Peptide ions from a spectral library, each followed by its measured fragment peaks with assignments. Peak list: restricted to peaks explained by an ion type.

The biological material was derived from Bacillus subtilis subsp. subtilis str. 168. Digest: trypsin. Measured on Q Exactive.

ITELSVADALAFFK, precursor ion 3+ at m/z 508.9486
120.081 789 [imm F]
129.103 146 [y1-H2O]
147.113 392 [y1]
157.134 194 [AL-CO internal]
159.076 266 [AD-CO internal]
185.129 274 [AL internal]
187.072 288 [AD internal]
187.145 257 [a2]
197.129 315 [b2-H2O]
215.139 256 [b2]
231.098 423 [TE internal]
294.181 947 [y2]
300.157 167 [DAL internal]
326.171 245 [b3-H2O]
344.180 227 [b3]
441.251 642 [y3]
512.284 1000 [y4]
526.292 295 [b5-H2O]
625.368 471 [y5]
696.405 566 [y6]
811.433 464 [y7]
882.465 187 [y8]
Conf.: 99%

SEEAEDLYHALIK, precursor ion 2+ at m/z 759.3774
102.056 72 [imm E]
129.102 79 [y1-H2O]
130.087 251 [y1-NH3]
147.113 314 [y1]
189.088 836 [a2]
201.088 153 [EA internal]
217.083 1000 [b2]
260.199 137 [y2]
328.114 116 [b3-H2O]
346.126 331 [b3]
444.318 166 [y4]
581.383 176 [y5]
651.334 72 [y11^2+]
744.441 151 [y6]
857.518 116 [y7]
972.552 107 [y8]
1101.592 199 [y9]
1172.629 246 [y10]
Conf.: 99%

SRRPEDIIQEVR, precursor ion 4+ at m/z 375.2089
158.093 80 [y1-NH3]
175.119 286 [y1]
274.187 191 [y2]
403.231 70 [y3]
484.273 97 [b8^2+]
514.266 265 [y4-NH3]
531.289 129 [y4]
741.364 1000 [b6]
854.449 269 [b7]
Conf.: 99%

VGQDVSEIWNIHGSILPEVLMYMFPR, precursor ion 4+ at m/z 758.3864
101.072 61 [imm Q]
104.053 173 [imm M]
120.081 175 [imm F]
136.076 258 [imm Y]
175.119 108 [y1]
199.108 108 [PE-CO internal]
227.103 449 [PE internal]
255.146 171 [y2-NH3]
267.116 141 [MY-CO internal]
272.172 196 [y2]
285.156 68 [b3]
295.112 86 [MY internal]
301.114 76 [GQD internal]
326.171 296 [PEV internal]
340.187 58 [LPE internal]
400.183 175 [b4]
419.241 341 [y3]
439.257 56 [LPEV internal]
471.258 71 [a5]
499.252 109 [b5]
550.282 505 [y4]
713.345 1000 [y5]
828.410 53 [b8]
844.386 829 [y6]
957.472 296 [y7]
1522.725 77 [b14]
1617.801 144 [b15-H2O]
1635.815 154 [b15]
1748.895 261 [b16]
1974.997 264 [b18]
2074.058 104 [b19]
Conf.: 99%